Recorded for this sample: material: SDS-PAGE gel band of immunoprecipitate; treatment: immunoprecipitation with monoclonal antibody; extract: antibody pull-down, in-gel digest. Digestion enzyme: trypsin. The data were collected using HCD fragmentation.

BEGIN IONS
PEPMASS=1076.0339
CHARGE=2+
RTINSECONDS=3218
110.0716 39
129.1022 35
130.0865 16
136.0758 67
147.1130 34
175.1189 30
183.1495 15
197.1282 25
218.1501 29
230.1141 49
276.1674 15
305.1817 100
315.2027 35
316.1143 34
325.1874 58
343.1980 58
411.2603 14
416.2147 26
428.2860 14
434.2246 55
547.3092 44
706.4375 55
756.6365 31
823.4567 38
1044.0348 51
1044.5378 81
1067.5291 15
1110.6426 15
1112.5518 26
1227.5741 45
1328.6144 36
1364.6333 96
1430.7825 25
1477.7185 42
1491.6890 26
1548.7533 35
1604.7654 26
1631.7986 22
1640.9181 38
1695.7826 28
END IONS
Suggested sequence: AGTLIM(ox)ALHDSSDYLLESAK (high)
Mods: oxidation on M6 | Chemical formula: C93H151N23O33S | Mass error: -1.5 ppm | Explained intensity: 80% | Precursor neutral mass: 2150.053 Da
Assigned peaks: 110.0716 [H immonium], 129.1022 [y(1)-H2O], 130.0865 [y(1)-NH3], 136.0758 [Y immonium], 147.1130 [y(1)], 218.1501 [y(2)], 230.1141 [b(3)], 305.1817 [y(3)], 315.2027 [a(4)], 325.1874 [b(4)-H2O], 343.1980 [b(4)], 416.2147 [y(4)-H2O], 434.2246 [y(4)], 547.3092 [y(5)], 823.4567 [y(7)], 1044.0348 [parent-CH4SO++], 1044.5378 [parent-CH4SO++ 13C], 1067.5291 [parent-NH3++], 1112.5518 [y(10)], 1227.5741 [y(11)], 1328.6144 [b(13)], 1364.6333 [y(12)], 1477.7185 [y(13)], 1491.6890 [b(14)], 1548.7533 [y(14)], 1604.7654 [b(15)], 1631.7986 [y(15)-CH4SO], 1695.7826 [y(15)]